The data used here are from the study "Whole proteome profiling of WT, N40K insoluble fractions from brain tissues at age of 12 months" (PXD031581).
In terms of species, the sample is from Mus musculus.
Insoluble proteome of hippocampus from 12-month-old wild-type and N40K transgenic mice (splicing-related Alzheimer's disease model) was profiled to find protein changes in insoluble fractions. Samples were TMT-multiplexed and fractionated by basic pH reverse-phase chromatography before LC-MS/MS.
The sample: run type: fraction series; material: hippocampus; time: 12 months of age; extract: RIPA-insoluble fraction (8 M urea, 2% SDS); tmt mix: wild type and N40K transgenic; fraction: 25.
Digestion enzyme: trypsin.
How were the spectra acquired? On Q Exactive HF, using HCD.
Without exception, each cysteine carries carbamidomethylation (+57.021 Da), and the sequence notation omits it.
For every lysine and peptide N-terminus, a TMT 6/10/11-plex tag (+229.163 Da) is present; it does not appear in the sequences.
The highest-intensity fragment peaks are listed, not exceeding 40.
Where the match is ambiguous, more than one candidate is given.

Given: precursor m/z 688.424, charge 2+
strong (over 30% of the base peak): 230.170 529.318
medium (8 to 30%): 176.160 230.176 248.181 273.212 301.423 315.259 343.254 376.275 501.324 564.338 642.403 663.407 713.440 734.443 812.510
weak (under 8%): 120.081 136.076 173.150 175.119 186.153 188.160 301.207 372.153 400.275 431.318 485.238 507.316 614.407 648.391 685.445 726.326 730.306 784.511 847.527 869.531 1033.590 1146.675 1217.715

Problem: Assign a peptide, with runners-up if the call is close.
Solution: LGELAVGMK, 0.99

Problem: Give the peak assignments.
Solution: whole tag = 230.170, a1 = 315.259, b1 = 343.254, y1 = 376.275, b2 = 400.275, a3 = 501.324, y2 = 507.316, b3 = 529.318, y3 = 564.338, a4 = 614.407, b4 = 642.403, y4 = 663.407, a5 = 685.445, b5 = 713.440, y5 = 734.443, a6 = 784.511, b6 = 812.510, y6 = 847.527, b7 = 869.531, y8 = 1033.590

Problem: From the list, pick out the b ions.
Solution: b1, b2, b3, b4, b5, b6 and b7.

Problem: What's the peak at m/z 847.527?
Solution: m/z 847.527 is identified as y6, representing the last 6 residues (LAVGMK), charge 1+.

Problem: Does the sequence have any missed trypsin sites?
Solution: It has none.